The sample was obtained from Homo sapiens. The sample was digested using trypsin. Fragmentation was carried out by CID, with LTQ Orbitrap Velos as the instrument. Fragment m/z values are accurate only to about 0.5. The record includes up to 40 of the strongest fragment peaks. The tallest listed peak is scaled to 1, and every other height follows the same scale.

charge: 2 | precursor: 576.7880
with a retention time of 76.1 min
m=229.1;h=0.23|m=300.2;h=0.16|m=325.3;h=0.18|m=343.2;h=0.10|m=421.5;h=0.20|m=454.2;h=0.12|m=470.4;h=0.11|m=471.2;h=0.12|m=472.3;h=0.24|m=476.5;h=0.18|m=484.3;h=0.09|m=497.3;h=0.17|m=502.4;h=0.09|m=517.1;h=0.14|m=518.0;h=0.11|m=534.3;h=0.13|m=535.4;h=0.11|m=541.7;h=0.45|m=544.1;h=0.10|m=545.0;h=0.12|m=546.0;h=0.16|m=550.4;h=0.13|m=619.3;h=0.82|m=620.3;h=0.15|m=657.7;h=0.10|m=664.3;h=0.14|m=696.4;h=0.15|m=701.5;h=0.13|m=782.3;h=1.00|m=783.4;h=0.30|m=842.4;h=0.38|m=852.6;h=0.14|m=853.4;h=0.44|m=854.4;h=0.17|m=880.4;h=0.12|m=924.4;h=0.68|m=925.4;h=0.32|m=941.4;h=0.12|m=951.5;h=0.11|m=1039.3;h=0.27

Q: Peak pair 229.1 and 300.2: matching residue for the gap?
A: Peak-to-peak difference 71.1; matches alanine (A), residue mass 71.0.

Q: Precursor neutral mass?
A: 1151.561 Da, found by subtracting 1.00728 from the m/z and multiplying the difference by 2.

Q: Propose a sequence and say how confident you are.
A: IDAAYFETSK[Label:13C(6)15N(2)] (0.99)

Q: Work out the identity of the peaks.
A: y3 (343.2); y4 (472.3); y5 (619.3); y6 (782.3); y7 (853.4); y8 (924.4); b2 (229.1); b3 (300.2); b5 (534.3); y3-H2O (325.3); y4-H2O (454.2); y5 iso1 (620.3); y6 iso1 (783.4); y7 iso1 (854.4); y8 iso1 (925.4)

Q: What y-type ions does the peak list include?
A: y3, y4, y5, y6, y7 and y8.

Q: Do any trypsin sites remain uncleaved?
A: No site was missed.

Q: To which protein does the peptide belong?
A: Gamma-tubulin complex component 3 (TUBGCP3, Q96CW5), residues 534 to 543.

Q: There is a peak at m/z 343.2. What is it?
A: At m/z 343.2 the ion is y3, which denotes the last 3 residues (TSK), charge 1+.